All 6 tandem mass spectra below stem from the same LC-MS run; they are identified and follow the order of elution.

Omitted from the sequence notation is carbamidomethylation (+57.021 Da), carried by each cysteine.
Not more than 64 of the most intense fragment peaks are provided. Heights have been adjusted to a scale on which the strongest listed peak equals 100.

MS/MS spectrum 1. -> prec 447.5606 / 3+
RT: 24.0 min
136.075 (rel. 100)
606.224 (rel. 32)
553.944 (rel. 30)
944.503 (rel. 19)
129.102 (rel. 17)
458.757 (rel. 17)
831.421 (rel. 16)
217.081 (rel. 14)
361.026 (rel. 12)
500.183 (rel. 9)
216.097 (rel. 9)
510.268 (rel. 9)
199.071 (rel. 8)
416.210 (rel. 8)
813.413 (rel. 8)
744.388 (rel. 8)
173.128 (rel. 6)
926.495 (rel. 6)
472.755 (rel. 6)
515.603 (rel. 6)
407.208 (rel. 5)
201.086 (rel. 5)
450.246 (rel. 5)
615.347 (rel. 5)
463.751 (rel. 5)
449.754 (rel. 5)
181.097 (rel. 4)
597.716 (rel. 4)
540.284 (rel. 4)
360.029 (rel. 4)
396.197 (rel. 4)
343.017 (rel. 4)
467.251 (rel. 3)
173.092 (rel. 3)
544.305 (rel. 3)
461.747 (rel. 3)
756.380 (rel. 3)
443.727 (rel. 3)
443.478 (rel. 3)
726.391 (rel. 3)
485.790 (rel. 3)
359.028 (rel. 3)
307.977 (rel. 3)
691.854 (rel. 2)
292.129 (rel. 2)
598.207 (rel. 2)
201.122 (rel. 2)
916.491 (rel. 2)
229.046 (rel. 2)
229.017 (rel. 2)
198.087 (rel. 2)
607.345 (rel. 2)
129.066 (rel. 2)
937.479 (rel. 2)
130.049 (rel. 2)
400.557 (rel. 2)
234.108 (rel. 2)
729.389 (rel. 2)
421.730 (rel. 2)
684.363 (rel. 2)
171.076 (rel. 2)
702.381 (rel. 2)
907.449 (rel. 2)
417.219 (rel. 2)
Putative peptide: KSKAEAESLYQS (0.99)
Calculated monoisotopic mass: 1339.6620 Da; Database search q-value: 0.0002
Identified fragments:
m/z 234.108: y2+ +QS
m/z 544.305: b5+
m/z 615.347: b6+ +A
m/z 744.388: b7+ +E
m/z 831.421: b8+ +S
m/z 416.210: b8++
m/z 944.503: b9+ +L
m/z 472.755: b9++
m/z 216.097: y2-H2O+
m/z 217.081: y2-NH3+
m/z 813.413: b8-H2O+
m/z 407.208: b8-H2O++
m/z 926.495: b9-H2O+
m/z 463.751: b9-H2O++
m/z 173.092: int AE-CO
m/z 173.128: int SL-CO
m/z 201.086: int AE
m/z 201.122: int SL
m/z 292.129: int YQ
m/z 136.075: Y immonium

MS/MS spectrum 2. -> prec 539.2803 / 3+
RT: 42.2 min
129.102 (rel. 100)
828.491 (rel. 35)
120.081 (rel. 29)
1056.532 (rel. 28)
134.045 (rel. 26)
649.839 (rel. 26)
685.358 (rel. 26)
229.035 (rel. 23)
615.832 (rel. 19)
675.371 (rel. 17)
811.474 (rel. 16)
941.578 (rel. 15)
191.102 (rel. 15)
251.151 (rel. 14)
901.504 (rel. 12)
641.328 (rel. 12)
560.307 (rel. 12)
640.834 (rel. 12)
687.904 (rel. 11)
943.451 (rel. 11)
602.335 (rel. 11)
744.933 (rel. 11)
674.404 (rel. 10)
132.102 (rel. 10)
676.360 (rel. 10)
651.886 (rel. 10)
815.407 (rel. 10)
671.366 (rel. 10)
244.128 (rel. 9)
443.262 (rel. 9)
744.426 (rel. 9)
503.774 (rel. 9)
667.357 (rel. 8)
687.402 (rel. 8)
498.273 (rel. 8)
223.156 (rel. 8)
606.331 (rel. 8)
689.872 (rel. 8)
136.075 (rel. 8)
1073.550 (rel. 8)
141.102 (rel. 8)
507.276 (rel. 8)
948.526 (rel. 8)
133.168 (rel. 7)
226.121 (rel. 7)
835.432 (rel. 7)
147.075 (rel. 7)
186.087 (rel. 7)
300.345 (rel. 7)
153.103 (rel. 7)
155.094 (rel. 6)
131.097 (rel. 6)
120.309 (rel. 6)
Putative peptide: KLGGSQEDQIKNAID (0.90)
Calculated monoisotopic mass: 1614.8213 Da; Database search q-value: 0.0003
Identified fragments:
m/z 134.045: y1+ +D
m/z 560.307: y5+
m/z 443.262: b5+
m/z 943.451: b9+
m/z 1056.532: b10+ +I
m/z 649.839: b12++ +KN
m/z 685.358: b13++ +A
m/z 141.102: b3-H2O++
m/z 640.834: b12-H2O++
m/z 641.328: b12-NH3++

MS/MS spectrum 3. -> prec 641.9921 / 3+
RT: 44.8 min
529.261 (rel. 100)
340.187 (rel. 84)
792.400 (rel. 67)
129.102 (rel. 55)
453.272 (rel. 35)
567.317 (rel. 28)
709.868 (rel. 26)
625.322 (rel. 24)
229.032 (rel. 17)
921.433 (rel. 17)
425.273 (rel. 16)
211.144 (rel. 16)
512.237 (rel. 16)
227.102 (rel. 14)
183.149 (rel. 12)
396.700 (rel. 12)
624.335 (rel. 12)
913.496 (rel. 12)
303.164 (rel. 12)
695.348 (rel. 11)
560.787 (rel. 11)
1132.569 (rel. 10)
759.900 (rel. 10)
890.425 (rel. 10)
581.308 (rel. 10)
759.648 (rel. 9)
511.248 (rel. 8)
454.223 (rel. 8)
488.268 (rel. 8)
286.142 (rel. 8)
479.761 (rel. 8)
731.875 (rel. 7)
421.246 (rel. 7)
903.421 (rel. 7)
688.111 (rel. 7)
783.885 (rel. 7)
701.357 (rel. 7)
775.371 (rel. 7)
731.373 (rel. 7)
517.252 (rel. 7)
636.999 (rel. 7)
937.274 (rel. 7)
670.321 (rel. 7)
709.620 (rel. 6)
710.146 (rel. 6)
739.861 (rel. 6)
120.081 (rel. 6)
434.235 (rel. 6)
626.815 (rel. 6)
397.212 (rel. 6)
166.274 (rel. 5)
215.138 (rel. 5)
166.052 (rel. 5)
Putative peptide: KFDAKGNEIEPNFSATR (0.90)
Calculated monoisotopic mass: 1922.9486 Da; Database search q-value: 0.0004
Identified fragments:
m/z 434.235: y4+
m/z 581.308: y5+ +F
m/z 695.348: y6+ +N
m/z 792.400: y7+ +P
m/z 396.700: y7++
m/z 921.433: y8+ +E
m/z 731.875: y13++
m/z 890.425: b8+
m/z 1132.569: b10+ +IE
m/z 775.371: y7-NH3+
m/z 903.421: y8-H2O+
m/z 340.187: int IEP
m/z 120.081: F immonium

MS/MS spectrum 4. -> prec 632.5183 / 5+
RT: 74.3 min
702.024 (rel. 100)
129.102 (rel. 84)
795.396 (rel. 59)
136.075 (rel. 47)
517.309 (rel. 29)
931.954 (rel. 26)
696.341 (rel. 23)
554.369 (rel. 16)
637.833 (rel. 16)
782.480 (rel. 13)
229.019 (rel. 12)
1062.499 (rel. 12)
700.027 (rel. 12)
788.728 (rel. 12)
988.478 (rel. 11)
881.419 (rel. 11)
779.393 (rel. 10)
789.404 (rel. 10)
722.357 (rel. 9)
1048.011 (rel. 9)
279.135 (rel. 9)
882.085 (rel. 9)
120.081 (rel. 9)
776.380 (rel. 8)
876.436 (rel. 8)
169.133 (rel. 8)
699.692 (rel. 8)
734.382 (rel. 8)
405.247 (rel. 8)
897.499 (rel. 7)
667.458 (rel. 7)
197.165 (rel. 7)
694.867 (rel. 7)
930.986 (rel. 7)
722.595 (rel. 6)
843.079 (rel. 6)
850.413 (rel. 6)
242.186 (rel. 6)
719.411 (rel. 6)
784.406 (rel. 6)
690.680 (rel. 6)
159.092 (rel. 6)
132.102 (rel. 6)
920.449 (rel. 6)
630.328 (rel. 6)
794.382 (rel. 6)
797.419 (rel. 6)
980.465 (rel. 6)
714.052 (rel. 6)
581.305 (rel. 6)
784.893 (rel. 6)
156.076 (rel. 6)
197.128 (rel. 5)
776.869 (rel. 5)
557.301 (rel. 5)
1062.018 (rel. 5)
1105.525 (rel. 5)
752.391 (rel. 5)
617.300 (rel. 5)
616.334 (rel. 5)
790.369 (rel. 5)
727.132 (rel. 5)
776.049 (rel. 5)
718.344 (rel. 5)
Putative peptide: KIYIDSNNNPERFLRENPYYDSRVVG (0.90)
Calculated monoisotopic mass: 3157.5581 Da; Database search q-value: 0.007
Identified fragments:
m/z 517.309: y5+
m/z 795.396: y7+ +YD
m/z 784.406: y13++
m/z 699.692: y17+++
m/z 242.186: b2+ +KI
m/z 405.247: b3+ +Y
m/z 930.986: b15++
m/z 702.024: b17+++ +EN
m/z 734.382: b18+++ +P
m/z 788.728: b19+++ +Y
m/z 843.079: b20+++ +Y
m/z 881.419: b21+++ +D
m/z 616.334: b5-NH3+
m/z 120.081: F immonium
m/z 136.075: Y immonium
m/z 700.027: y17+++ isotope

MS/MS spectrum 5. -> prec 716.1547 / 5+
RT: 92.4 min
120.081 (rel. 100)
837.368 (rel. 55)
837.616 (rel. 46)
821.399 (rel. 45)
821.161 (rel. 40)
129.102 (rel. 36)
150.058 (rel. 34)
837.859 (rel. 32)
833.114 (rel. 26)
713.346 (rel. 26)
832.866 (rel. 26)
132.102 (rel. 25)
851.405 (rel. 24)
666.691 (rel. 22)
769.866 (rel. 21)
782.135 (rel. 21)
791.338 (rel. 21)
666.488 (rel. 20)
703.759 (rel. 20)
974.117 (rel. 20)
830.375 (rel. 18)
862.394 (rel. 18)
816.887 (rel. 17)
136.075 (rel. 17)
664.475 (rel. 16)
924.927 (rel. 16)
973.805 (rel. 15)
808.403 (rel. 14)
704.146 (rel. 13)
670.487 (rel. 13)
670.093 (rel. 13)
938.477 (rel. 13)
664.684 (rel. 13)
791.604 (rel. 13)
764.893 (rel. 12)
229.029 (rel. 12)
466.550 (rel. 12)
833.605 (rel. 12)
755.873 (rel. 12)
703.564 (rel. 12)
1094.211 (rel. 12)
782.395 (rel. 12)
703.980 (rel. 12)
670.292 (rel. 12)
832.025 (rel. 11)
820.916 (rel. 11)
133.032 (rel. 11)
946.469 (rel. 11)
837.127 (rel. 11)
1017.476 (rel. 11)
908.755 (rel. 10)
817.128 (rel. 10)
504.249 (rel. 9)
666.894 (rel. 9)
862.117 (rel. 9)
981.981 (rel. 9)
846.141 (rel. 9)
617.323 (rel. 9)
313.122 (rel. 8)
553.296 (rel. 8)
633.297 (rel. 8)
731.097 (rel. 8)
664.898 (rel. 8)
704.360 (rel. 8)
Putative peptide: KNIQDNRVHCCLYFISPFGHGLRPVDVGFM (0.90)
Calculated monoisotopic mass: 3575.7377 Da; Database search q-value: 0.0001
Identified fragments:
m/z 150.058: y1+ +M
m/z 764.893: y14++
m/z 808.403: y15++ +S
m/z 938.477: y17++ +FI
m/z 713.346: b6+
m/z 553.296: b9++ +RVH
m/z 769.866: b12++ +CCL
m/z 851.405: b13++ +Y
m/z 924.927: b14++ +F
m/z 1094.211: b28+++
m/z 755.873: y14-H2O++
m/z 120.081: F immonium
m/z 136.075: Y immonium

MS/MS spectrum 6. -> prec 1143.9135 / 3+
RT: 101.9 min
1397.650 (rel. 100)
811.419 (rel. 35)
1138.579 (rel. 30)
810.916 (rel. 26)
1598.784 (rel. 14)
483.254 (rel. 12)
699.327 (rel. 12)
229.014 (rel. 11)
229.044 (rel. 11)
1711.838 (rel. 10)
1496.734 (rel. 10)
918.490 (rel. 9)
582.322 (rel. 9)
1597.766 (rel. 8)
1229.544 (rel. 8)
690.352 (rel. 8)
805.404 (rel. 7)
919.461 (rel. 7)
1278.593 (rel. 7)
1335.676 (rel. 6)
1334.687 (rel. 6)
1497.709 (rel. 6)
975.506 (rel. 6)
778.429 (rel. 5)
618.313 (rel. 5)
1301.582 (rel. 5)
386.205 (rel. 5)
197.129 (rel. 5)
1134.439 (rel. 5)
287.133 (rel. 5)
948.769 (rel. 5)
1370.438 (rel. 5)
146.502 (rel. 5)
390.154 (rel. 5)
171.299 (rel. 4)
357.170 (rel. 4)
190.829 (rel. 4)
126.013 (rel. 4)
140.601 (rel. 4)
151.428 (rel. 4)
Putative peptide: KEIAEAYLGYPVTNAVITVPAYFNDSQRQAT (0.90)
Calculated monoisotopic mass: 3428.7252 Da; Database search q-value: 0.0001
Identified fragments:
m/z 690.352: y6+
m/z 1229.544: y10+
m/z 1397.650: y12+ +PA
m/z 699.327: y12++
m/z 1496.734: y13+ +V
m/z 1597.766: y14+ +T
m/z 805.404: b7+
m/z 918.490: b8+ +L
m/z 975.506: b9+ +G
m/z 1138.579: b10+ +Y
m/z 618.313: b11++ +P
m/z 1334.687: b12+ +V
m/z 810.916: b15++ +TNA
m/z 197.129: int PV
m/z 287.133: int TNA
m/z 386.205: int VTNA
m/z 483.254: int PVTNA
m/z 582.322: int PVTNAV
m/z 811.419: b15++ isotope

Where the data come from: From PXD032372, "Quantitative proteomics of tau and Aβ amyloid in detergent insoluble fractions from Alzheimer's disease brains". The sample comes from Homo sapiens. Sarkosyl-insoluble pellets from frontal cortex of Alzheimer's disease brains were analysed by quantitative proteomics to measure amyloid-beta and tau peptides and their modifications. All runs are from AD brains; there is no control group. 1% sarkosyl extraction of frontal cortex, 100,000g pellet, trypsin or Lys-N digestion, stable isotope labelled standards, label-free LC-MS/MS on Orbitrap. Recorded for this sample: material: frontal cortex; clinical group: Alzheimer's disease. enzyme=Lys-N. These are HCD spectra acquired on Orbitrap Eclipse.